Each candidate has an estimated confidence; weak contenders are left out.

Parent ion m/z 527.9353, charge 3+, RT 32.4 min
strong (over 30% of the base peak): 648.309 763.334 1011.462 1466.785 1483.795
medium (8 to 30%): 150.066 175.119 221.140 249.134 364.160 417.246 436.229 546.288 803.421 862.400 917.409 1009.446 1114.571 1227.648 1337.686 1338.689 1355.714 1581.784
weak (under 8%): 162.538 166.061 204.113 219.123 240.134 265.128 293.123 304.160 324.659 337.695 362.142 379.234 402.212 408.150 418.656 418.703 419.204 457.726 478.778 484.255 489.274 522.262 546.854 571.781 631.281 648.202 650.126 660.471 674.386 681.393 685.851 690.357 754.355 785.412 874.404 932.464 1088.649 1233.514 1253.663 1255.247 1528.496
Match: KQIS(ph)IEEKEIER (confidence 0.99)
Mods: phosphorylation on S4
Chemical formula: C64H113N18O26P
Error: +1.9 ppm
Bonds covered: 7 of 11
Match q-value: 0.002
Peak identities:
ion	m/z
y1	175.119
y2	304.160
y3	417.246
y4	546.288
y5	674.386
y5++	337.695
y6	803.421
y6++	402.212
y7	932.464
y6-H2O	785.412
y7-H2O++	457.726
y9-H3PO4	1114.571
y10-H3PO4	1227.648
y11-H3PO4	1355.714
b2-NH3	240.134
b6-H3PO4	681.393
p-NH3+++	522.262
p	1581.784

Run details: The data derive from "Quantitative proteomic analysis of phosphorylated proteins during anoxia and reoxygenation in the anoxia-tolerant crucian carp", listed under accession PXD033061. The sample material stems from Carassius carassius. Sample details: material: brain; extract: phosphopeptides (TiO2 enrichment). The digesting enzyme was trypsin. MS used: Q Exactive.